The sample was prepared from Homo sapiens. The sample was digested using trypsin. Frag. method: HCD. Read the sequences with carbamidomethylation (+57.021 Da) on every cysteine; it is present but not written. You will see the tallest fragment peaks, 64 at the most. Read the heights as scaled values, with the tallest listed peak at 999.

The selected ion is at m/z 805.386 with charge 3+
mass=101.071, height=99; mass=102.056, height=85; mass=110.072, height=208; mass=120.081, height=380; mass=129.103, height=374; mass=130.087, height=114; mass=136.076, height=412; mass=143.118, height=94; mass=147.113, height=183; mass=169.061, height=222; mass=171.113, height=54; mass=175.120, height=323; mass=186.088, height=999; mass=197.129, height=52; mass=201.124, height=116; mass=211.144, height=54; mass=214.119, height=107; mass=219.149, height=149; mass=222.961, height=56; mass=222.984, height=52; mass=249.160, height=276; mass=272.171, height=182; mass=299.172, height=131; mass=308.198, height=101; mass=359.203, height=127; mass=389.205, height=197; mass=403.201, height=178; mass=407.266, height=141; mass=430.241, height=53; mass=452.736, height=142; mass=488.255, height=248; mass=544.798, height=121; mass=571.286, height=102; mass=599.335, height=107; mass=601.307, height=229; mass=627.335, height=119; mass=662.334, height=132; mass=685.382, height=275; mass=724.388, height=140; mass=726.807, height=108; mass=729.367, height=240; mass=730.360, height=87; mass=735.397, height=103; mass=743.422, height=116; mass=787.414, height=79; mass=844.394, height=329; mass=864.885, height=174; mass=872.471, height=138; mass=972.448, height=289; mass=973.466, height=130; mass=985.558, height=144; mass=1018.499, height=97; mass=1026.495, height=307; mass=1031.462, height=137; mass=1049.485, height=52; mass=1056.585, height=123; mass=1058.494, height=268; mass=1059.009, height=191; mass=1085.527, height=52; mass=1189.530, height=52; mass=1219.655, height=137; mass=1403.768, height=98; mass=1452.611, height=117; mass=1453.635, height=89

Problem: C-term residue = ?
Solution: R (arginine).

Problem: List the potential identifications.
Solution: {"GQIPPLVTTDCM(+15.99)IQDQGNASPR": "99%"}

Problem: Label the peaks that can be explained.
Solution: [(101.071, "immonium Q"), (169.061, "b2-NH3"), (175.120, "y1"), (186.088, "b2"), (272.171, "y2"), (299.172, "b3"), (308.198, "internal IPP"), (359.203, "y3"), (407.266, "internal PPLV"), (430.241, "y4"), (601.307, "y6"), (627.335, "internal PLVTTD"), (729.367, "y7"), (844.394, "y8"), (972.448, "y9"), (1026.495, "y19-CH4SO++"), (1049.485, "y19-H2O++"), (1058.494, "y19++"), (1085.527, "y10")]

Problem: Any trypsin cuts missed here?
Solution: None present.

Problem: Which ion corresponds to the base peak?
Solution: The peak at m/z 186.088 is b2: the first 2 residues (GQ), charge 1+.

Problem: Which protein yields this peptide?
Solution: Protein transport protein Sec24D (SEC24D, O94855), residues 289 to 310.

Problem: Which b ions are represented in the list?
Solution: b2 and b3.